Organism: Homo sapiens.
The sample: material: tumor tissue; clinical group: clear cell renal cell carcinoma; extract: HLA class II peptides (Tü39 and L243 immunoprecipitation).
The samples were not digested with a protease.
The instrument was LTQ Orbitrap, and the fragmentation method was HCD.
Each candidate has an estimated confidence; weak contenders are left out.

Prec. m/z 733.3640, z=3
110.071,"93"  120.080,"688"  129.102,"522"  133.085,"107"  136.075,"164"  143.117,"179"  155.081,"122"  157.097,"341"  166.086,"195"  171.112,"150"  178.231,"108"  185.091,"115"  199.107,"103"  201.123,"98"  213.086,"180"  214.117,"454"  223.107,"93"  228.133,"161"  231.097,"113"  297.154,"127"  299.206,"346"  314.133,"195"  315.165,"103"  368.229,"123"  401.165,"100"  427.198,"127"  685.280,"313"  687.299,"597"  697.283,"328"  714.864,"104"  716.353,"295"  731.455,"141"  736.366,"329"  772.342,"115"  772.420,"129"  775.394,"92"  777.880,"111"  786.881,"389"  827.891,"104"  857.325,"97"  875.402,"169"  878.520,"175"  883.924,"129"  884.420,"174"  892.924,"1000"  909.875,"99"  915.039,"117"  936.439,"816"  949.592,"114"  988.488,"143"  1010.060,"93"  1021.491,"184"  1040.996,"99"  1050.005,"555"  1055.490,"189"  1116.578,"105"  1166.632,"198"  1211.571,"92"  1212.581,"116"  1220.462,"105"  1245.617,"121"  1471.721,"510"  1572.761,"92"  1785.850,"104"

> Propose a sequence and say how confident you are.
VGGLSPDTPEEKIREYFGGF (99%)

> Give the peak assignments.
imm(F) 120.080, a2 129.102, imm(Y) 136.075, GL-CO internal 143.117, b2 157.097, y1 166.086, GL internal 171.112, SP internal 185.091, TP internal 199.107, LS internal 201.123, PD internal 213.086, b3 214.117, y2 223.107, GGL internal 228.133, PDT internal 314.133, GGLS internal 315.165, SPDT internal 401.165, y4 427.198, y12^2 736.366, y13-H2O^2 777.880, y13^2 786.881, y7 875.402, y15-H2O^2 883.924, y15-NH3^2 884.420, y15^2 892.924, y16^2 936.439, y8 988.488, y18^2 1021.491, y19-H2O^2 1040.996, y19^2 1050.005, y9 1116.578, y10 1245.617, y12 1471.721, y13 1572.761

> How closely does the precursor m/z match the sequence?
The error is +0.5 ppm relative to the theoretical m/z of 733.3637.

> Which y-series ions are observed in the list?
y1, y2, y4, y7, y8, y9, y10, y12, y13, y15, y16, y18 and y19.